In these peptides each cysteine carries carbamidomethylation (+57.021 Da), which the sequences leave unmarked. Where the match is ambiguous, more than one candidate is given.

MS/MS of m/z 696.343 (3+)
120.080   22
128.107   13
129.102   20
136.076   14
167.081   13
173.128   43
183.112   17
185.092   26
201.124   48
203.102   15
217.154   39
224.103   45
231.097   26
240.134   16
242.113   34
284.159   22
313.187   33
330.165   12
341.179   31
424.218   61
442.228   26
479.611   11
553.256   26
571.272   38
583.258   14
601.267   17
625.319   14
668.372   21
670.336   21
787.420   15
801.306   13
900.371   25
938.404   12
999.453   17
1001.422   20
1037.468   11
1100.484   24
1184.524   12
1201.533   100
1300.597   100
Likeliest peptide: VTTVASHTSDSDVPSGVTEVV
ID confidence: 60%
Neutral mass: 2086.007 Da
Fragment annotation: 217.154 is y2 +VV | 787.420 is y8 | 201.124 is b2 +VT | 1201.533 is b12 | 601.267 is b12^2 | 1300.597 is b13 +V | 183.112 is b2-H2O | 284.159 is b3-H2O | 173.128 is a2 | 224.103 is internal-PSG-H2O | 242.113 is internal-PSG | 330.165 is internal-VTE | 341.179 is internal-VPSG | 442.228 is internal-PSGVT | 571.272 is internal-PSGVTE

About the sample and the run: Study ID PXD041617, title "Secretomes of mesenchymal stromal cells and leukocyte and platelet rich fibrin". The material is from Homo sapiens. Experimental condition: material: L-PRF conditioned medium; extract: conditioned medium, 3 kDa ultrafiltration. Enzyme: trypsin. Setup: LTQ Orbitrap Elite, HCD.